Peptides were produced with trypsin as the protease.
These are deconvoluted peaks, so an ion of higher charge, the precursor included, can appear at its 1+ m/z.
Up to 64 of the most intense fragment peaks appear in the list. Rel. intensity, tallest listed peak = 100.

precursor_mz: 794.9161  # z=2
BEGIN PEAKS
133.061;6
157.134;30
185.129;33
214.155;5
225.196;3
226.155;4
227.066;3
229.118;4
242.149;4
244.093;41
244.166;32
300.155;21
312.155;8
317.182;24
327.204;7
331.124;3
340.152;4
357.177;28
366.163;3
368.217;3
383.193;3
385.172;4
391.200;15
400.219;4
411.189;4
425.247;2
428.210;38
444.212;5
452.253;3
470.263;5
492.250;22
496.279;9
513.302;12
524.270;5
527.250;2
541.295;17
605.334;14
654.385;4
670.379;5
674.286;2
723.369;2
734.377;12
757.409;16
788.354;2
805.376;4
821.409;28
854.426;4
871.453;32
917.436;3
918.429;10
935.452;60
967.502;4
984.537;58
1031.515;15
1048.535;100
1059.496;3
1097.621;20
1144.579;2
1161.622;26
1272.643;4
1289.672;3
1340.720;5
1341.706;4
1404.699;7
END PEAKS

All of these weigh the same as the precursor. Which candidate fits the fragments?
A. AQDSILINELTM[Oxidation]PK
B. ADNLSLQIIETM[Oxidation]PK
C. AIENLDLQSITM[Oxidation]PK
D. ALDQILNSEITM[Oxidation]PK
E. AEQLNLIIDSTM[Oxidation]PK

D, i.e. ALDQILNSEITM[Oxidation]PK.

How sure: 99%
Ion assignments:
m/z 157.134: a2
m/z 185.129: b2
m/z 214.155: int. QI-CO
m/z 226.155: y2-H2O
m/z 229.118: int. LD
m/z 242.149: int. QI
m/z 244.093: int. DQ
m/z 244.166: y2
m/z 300.155: b3
m/z 327.204: y3-CH4SO
m/z 331.124: int. NSE
m/z 357.177: int. LDQ
m/z 391.200: y3
m/z 400.219: a4
m/z 411.189: b4-NH3
m/z 428.210: b4
m/z 444.212: int. LNSE
m/z 470.263: int. LDQI
m/z 492.250: y4
m/z 513.302: a5
m/z 524.270: b5-NH3
m/z 541.295: b5
m/z 605.334: y5
m/z 654.385: b6
m/z 670.379: y6-CH4SO
m/z 734.377: y6
m/z 757.409: y7-CH4SO
m/z 821.409: y7
m/z 871.453: y8-CH4SO
m/z 917.436: y8-H2O
m/z 918.429: y8-NH3
m/z 935.452: y8
m/z 984.537: y9-CH4SO
m/z 1031.515: y9-NH3
m/z 1048.535: y9
m/z 1097.621: y10-CH4SO
m/z 1161.622: y10
m/z 1272.643: y11-NH3
m/z 1289.672: y11
m/z 1404.699: y12